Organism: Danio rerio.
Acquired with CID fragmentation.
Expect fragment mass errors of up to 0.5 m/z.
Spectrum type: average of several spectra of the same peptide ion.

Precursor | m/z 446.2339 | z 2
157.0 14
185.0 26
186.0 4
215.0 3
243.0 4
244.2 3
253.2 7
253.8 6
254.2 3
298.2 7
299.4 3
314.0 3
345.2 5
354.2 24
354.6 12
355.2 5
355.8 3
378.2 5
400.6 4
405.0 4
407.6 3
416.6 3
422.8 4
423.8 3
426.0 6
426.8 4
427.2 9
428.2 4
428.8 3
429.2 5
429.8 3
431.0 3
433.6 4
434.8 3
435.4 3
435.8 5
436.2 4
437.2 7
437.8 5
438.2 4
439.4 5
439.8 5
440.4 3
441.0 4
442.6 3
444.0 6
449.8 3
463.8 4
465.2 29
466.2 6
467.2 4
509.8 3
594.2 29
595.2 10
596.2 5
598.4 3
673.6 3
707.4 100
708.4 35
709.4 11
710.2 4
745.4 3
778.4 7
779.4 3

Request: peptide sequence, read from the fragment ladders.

The precursor m/z of 446.2339 at charge 2+ translates to a neutral mass of 890.453 Da.

y series, C-terminal residue first, counted from water plus a proton (19.018):
y? 378.2: +359.2 = unidentified residues
y? 465.2: +87.0 = S
y? 594.2: +129.0 = E
y? 707.4: +113.2 = L/I
y? 778.4: +71.0 = A
From the last y ion up to MH+: 113.1 = L/I

Take a proton (1.007) as the start and read the b series from the N-terminus:
b2 185.0: +184.0 = maybe A + L/I, or P + S; order not shown
b3 298.2: +113.2 = L/I
b4 427.2: +129.0 = E
b? 745.4: +318.2 = unidentified residues
Between the last b ion and the whole peptide (MH+ - H2O): 128.0 = K/Q

Across the two ladders, b 745.4 to the complement of y 378.2: 231.1 = maybe C + K/Q; order not shown

Result: LALES<gap 231.1>(K/Q), incomplete where a mass is shown. L is written for L/I.

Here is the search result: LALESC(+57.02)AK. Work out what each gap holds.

C(+57.02)A weighs 231.068, for the gap of 231.1.
Its calculated mass is 890.453 Da, and the precursor gives 890.453.

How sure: 99%
Matched peaks: [(378.2, "y3 +C(+57.02)AK"), (465.2, "y4 +S"), (594.2, "y5 +E"), (707.4, "y6 +L"), (354.2, "y6 2+"), (778.4, "y7 +A"), (185.0, "b2 +LA"), (298.2, "b3 +L"), (427.2, "b4 +E"), (745.4, "b7 +SC(+57.02)A"), (157.0, "a2"), (466.2, "y4 iso1"), (595.2, "y5 iso1"), (708.4, "y6 iso1"), (779.4, "y7 iso1")]